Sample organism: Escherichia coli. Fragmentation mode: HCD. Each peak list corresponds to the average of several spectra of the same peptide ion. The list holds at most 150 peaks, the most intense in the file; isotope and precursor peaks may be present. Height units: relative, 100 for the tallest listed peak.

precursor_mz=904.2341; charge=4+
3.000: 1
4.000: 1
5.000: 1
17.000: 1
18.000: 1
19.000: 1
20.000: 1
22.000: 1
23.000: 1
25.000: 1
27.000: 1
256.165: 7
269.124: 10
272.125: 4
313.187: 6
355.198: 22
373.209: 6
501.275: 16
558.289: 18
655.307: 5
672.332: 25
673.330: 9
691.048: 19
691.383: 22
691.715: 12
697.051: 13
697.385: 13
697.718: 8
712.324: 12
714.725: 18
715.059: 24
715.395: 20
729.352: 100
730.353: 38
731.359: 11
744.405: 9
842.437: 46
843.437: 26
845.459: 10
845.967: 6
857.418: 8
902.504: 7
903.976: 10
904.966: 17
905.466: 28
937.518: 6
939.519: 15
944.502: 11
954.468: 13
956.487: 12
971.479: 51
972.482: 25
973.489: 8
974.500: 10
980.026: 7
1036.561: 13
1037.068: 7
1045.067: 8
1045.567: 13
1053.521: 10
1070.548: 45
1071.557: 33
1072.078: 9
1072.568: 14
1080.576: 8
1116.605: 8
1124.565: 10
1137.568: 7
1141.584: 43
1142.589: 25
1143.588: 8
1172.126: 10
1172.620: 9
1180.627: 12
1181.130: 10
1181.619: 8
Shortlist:
* IAAGTQTMTVYKPITLLANTAAEIAVELGNGQEPK (prob. 99%)
Molecular formula: C159H265N41O52S; Calculated mass: 3612.9073 Da; Intensity explained: 71%; Cleavages seen: 16 of 34; Residues the ladder does not order: I1-A3, T5-V10, K12-L16, L17-A18, N19-T20, A21-E23, G31-Q32, E33-K35
Fragment annotation:
y(7)	729.35
y(9)	971.48
y(8)	842.44
y(10)	1070.55
y(11)	1141.58
y(7) M+1	730.35
y(10) M+1	1071.56
y(8) M+1	843.44
y(11) M+1	1142.59
y(6)	672.33
y(9) M+1	972.48
y(3)-H2O	355.20
y(5)	558.29
b(21)-NH3²⁺ M+1	1072.57
b(20)-NH3²⁺	1036.56
b(20)²⁺ M+1	1045.57
y(7)-NH3	712.32
b(23)²⁺	1180.63
b(10)-H2O	956.49
y(7) M+2	731.36
b(16)²⁺	845.46
b(10)	974.50
y(11)-NH3	1124.57
b(23)-NH3²⁺	1172.13
y(10)-NH3	1053.52
b(23)²⁺ M+1	1181.13
y(6) M+1	673.33
b(23)-NH3²⁺ M+1	1172.62
b(21)-NH3²⁺	1072.08
b(23)²⁺ M+2	1181.62
b(20)²⁺	1045.07
b(9)-H2O	857.42
y(9) M+2	973.49
y(11) M+2	1143.59
b(11)	1137.57
b(3)	256.17
b(20)-NH3²⁺ M+1	1037.07
b(16)²⁺ M+1	845.97
y(3)	373.21
b(4)	313.19
b(18)²⁺	937.52
y(6)-NH3	655.31
int. AAE	272.13